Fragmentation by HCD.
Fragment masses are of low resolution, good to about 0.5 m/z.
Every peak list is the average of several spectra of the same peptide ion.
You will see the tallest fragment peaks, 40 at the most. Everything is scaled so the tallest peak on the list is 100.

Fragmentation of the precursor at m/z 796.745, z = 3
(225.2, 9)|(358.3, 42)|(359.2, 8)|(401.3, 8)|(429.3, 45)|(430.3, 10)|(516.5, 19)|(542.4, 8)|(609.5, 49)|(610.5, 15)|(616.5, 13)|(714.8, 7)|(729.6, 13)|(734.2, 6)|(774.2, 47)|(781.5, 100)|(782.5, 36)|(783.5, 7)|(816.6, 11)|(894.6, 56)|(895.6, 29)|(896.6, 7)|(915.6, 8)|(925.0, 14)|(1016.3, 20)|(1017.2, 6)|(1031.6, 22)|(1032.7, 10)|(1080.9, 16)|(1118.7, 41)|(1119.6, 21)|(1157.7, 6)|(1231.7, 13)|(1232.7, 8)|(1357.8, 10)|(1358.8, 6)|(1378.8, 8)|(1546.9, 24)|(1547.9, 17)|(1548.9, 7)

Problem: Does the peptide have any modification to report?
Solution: No, there is none to report.

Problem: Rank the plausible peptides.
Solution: DIEALGDKPAFISHIGDISYAR (prob. 0.99)

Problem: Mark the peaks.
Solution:
ion	m/z
y7	781.5
y8	894.6
y5	609.5
y14²⁺	774.2
b4	429.3
b3	358.3
y10	1118.7
y7 isotope	782.5
y14	1546.9
y9	1031.6
y10 isotope	1119.6
y19²⁺	1016.3
y9²⁺ or y14³⁺	516.5
y14 isotope	1547.9
y20²⁺	1080.9
y5 isotope	610.5
y11	1231.7
y11²⁺	616.5
y9 isotope	1032.7
b13	1357.8
b4 isotope	430.3
y12	1378.8
a4	401.3
b3 isotope	359.2
y11 isotope	1232.7
b5	542.4
b13 isotope	1358.8
b11	1157.7